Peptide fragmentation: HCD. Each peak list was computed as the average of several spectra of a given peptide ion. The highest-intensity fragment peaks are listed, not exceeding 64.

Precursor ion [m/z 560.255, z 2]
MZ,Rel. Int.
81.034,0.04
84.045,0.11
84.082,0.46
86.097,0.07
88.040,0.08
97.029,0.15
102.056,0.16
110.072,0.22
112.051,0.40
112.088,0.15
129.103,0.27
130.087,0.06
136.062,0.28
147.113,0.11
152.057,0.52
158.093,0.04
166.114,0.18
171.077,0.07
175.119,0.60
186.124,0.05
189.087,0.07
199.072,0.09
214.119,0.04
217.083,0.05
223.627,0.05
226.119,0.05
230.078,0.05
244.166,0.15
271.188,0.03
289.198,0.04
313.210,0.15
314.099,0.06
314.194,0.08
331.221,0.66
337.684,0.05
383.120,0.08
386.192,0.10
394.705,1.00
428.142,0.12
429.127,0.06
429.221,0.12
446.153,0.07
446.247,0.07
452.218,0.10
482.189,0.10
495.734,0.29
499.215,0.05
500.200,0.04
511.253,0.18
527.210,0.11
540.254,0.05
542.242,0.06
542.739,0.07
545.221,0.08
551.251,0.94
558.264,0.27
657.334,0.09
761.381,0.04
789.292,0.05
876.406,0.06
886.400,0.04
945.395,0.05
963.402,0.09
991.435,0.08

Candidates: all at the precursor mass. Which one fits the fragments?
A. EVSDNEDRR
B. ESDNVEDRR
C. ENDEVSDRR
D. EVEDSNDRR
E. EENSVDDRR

B: ESDNVEDRR.

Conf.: confident, 99%
Fragment assignments: 84.045 immonium E-H2O; 88.040 immonium D; 102.056 a1; 112.088 immonium R-NH3; 158.093 y1-NH3; 175.119 y1; 186.124 int. NV-CO; 189.087 a2; 199.072 b2-H2O; 214.119 int. NV; 217.083 b2; 230.078 int. DN; 313.210 y2-H2O; 314.099 b3-H2O; 314.194 y2-NH3; 331.221 y2; 337.684 y5 2+; 386.192 y6-NH3 2+; 394.705 y6 2+; 428.142 b4-H2O; 429.127 b4-NH3; 429.221 y3-NH3; 446.153 b4; 446.247 y3; 452.218 y7 2+; 495.734 y8 2+; 527.210 b5-H2O; 545.221 b5; 551.251 precursor-H2O 2+; 558.264 y4-NH3; 657.334 y5-NH3; 789.292 b7; 886.400 y7-NH3; 945.395 b8